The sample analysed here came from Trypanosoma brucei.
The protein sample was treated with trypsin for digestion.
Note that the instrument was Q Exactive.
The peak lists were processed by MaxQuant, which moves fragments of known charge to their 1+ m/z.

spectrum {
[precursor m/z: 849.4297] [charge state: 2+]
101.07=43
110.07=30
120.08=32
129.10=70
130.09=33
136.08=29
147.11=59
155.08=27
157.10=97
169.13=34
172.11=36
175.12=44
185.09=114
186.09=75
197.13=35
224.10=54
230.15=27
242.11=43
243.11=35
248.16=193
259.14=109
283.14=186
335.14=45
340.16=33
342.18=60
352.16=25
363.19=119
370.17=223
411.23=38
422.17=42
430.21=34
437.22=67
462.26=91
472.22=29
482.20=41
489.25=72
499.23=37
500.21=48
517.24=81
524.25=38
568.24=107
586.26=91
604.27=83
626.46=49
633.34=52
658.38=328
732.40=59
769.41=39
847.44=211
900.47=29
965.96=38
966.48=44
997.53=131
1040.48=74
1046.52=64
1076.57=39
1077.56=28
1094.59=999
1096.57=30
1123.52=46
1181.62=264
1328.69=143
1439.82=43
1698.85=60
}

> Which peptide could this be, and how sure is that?
SPGQFSPPNQPVVN[Deamidated]TK
Certainty: firm, 99%

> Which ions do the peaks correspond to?
y1 = 147.11, y2 = 248.16, y3 = 363.19, y4 = 462.26, y6 = 658.38, y8 = 900.47, y9 = 997.53, y10 = 1094.59, y11 = 1181.62, y12 = 1328.69, b2 = 185.09, b3 = 242.11, b4 = 370.17, b5 = 517.24, b6 = 604.27, b10 = 1040.48, y1-H2O = 129.10, y1-NH3 = 130.09, y2-H2O = 230.15, y7-NH3 = 769.41, y10-H2O = 1076.57, y10-NH3 = 1077.56, b3-H2O = 224.10, b4-H2O = 352.16, b5-H2O = 499.23, b5-NH3 = 500.21, b6-H2O = 586.26, a2 = 157.10, a4 = 342.18, a5 = 489.25, int. PG = 155.08, int. PV-CO = 169.13, int. GQ = 186.09, int. PV = 197.13, int. NQ = 243.11, int. PGQ = 283.14, int. PNQ = 340.16, int. PVVN[Deamidated] = 411.23, int. PGQF = 430.21, int. PPNQ = 437.22, int. PPNQPV = 633.34, Imm-Q = 101.07, Imm-F = 120.08

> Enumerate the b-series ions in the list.
b2, b3, b4, b5, b6 and b10.

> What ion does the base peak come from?
The ion at m/z 1094.59 is y10, corresponding to the last 10 residues (PPNQPVVNTK), charge 1+.

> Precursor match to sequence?
The expected m/z is 849.4283, making the error +1.6 ppm.